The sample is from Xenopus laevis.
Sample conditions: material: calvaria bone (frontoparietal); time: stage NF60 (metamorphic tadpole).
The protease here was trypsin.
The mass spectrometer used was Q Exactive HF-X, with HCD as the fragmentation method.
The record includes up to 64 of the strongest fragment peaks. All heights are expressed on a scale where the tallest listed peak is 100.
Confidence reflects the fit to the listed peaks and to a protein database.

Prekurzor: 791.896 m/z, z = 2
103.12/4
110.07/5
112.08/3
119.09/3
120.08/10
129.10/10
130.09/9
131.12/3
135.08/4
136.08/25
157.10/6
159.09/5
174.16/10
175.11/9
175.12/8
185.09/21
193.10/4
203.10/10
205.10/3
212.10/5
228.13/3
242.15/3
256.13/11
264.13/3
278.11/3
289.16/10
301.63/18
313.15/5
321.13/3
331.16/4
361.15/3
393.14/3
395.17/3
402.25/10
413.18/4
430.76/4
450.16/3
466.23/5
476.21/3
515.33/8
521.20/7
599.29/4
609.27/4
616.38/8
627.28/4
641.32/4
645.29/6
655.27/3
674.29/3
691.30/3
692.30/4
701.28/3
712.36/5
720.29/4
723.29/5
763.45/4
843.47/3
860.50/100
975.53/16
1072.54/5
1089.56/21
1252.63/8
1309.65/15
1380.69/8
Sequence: TTAGYNDPFTLLNR
Conf.: 99%
Modified residues: none
Chemical formula: C70H107N19O23
Theoretical neutral mass: 1581.7787 Da
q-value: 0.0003
Measured neutral mass: 1581.777 Da
Fragment matches:
103.12/4 "none"
110.07/5 "none"
112.08/3 "none"
119.09/3 "none"
120.08/10 "imm. F"
129.10/10 "none"
130.09/9 "none"
131.12/3 "none"
135.08/4 "none"
136.08/25 "imm. Y"
157.10/6 "none"
159.09/5 "none"
174.16/10 "none"
175.11/9 "a2"
175.12/8 "y1"
185.09/21 "b2-H2O"
193.10/4 "none"
203.10/10 "b2"
205.10/3 "none"
212.10/5 "none"
228.13/3 "LN internal"
242.15/3 "none"
256.13/11 "b3-H2O"
264.13/3 "none"
278.11/3 "YN internal"
289.16/10 "y2"
301.63/18 "none"
313.15/5 "b4-H2O"
321.13/3 "none"
331.16/4 "b4"
361.15/3 "none"
393.14/3 "YND internal"
395.17/3 "none"
402.25/10 "y3"
413.18/4 "none"
430.76/4 "y7++"
450.16/3 "GYND internal"
466.23/5 "none"
476.21/3 "b5-H2O"
515.33/8 "y4"
521.20/7 "none"
599.29/4 "none"
609.27/4 "none"
616.38/8 "y5"
627.28/4 "none"
641.32/4 "none"
645.29/6 "none"
655.27/3 "none"
674.29/3 "none"
691.30/3 "none"
692.30/4 "none"
701.28/3 "none"
712.36/5 "none"
720.29/4 "none"
723.29/5 "b7"
763.45/4 "y6"
843.47/3 "y7-NH3"
860.50/100 "y7"
975.53/16 "y8"
1072.54/5 "y9-NH3"
1089.56/21 "y9"
1252.63/8 "y10"
1309.65/15 "y11"
1380.69/8 "y12"